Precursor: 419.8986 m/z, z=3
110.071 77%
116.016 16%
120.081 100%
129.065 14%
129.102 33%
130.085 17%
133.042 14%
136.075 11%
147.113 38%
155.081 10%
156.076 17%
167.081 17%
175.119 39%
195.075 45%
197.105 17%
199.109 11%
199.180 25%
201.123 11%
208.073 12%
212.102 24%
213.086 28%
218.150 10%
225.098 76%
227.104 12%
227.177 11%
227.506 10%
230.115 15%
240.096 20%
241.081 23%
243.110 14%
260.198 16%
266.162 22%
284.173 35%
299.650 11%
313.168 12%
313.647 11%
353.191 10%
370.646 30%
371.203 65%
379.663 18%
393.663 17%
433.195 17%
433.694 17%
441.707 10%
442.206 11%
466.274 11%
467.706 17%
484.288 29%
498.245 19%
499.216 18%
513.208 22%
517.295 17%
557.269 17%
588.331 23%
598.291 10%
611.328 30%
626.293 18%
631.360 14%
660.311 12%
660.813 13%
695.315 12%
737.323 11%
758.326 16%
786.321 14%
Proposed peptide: ADKNQIAAEVAK (prob. 0.90)
Matched intensity: 17% | Cleavages seen: 5 of 11 | Protein match: Methionine--tRNA ligase, cytoplasmic (MARS1, Q2T9L8) | Residues: 862-873 | Observed mass: 1256.674 Da | Order taken from the database: A1-Q5, A8-V10
What each peak is:
147.11 → y1
218.15 → y2
517.30 → y5
588.33 → y6
557.27 → b5
371.20 → b7^2+
129.10 → y1-H2O
130.09 → y1-NH3
201.12 → y2-NH3

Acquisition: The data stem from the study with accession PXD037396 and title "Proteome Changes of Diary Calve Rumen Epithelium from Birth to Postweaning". This sample is of Bos taurus origin. Proteolytic enzyme: trypsin. Acquisition details: instrument Q Exactive HF, fragmentation HCD.